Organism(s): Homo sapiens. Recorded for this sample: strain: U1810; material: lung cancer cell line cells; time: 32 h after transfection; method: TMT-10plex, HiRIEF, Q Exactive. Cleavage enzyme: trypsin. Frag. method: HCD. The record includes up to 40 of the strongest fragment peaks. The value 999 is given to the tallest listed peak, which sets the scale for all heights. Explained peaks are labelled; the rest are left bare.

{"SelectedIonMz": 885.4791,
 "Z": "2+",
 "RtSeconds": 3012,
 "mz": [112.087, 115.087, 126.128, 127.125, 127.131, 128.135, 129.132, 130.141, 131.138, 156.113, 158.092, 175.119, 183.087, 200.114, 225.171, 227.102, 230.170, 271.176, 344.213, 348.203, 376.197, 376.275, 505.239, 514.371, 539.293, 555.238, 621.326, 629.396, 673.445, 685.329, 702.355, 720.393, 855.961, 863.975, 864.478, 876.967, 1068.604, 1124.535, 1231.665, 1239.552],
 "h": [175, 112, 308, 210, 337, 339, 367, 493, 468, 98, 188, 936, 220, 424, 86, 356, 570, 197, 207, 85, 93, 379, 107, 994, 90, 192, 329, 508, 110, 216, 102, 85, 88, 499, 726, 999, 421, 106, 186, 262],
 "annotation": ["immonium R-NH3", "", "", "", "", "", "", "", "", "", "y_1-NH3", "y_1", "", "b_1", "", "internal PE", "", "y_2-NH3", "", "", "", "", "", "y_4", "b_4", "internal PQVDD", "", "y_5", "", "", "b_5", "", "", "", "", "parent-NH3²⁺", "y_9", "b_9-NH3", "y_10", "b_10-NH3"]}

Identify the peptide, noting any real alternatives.
[Carbamyl]-RLPEYPQVDDLLLR
Certainty: firm, 99%